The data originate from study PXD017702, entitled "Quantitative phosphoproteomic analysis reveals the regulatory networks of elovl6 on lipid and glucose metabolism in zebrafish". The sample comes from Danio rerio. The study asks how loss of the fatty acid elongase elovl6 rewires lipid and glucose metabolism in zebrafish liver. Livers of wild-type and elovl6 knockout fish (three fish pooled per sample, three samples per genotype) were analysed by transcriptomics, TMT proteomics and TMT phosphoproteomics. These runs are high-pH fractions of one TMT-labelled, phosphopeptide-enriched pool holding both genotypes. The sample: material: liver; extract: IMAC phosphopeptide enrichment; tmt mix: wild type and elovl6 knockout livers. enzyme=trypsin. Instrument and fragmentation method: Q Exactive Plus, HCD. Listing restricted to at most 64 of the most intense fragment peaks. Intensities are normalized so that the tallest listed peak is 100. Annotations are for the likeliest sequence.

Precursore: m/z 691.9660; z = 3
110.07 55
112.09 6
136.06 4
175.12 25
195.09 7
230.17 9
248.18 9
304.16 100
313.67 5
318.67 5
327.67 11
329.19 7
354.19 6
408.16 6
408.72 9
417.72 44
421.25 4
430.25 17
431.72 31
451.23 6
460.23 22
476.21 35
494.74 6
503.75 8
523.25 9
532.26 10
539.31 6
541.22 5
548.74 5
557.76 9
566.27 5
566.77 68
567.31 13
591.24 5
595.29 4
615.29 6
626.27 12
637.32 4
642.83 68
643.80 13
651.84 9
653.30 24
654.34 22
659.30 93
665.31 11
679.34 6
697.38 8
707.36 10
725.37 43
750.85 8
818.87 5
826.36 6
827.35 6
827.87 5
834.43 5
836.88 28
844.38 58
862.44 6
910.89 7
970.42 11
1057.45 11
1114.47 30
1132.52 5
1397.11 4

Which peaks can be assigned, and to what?
175.12: y1+, 304.16: y2+, 476.21: y4+, 591.24: y5+, 844.38: y8+, 430.25: b2+, 567.31: b3+, 654.34: b4+, 327.67: b4++, 725.37: b5+, 862.44: b6+, 431.72: b6++, 460.23: b7++, 503.75: b8++, 532.26: b9++, 826.36: y8-H2O+, 827.35: y8-NH3+, 970.42: y10-H3PO4+, 1057.45: y11-H3PO4+, 1114.47: y12-H3PO4+, 626.27: y13-H3PO4++, 318.67: b4-H2O++, 707.36: b5-H2O+, 354.19: b5-H2O++, 451.23: b7-H2O++, 494.74: b8-H2O++, 523.25: b9-H2O++, 1132.52: b10-H3PO4+, 566.77: b10-H3PO4++, 615.29: b11-H3PO4++, 643.80: b12-H3PO4++, 750.85: b14-H3PO4++, 836.88: b16-H3PO4++, 539.31: a3+, 697.38: a5+, 834.43: a6+, 659.30: precursor-H3PO4+++, 195.09: int(HG), 541.22: int(PGVDGD), 110.07: immonium H, 112.09: immonium R-NH3, 230.17: whole tag

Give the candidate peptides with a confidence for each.
[TMT6plex]-AEHSAHGSGS[Phospho]PGVDGDER
ID confidence: secure, 98%

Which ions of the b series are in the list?
b2, b3, b4, b5, b6, b7, b8 and b9.

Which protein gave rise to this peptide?
Zinc finger protein 341 (znf341, A0A0R4IQE7), residues 715 to 732.

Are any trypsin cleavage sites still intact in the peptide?
Missed sites: 0.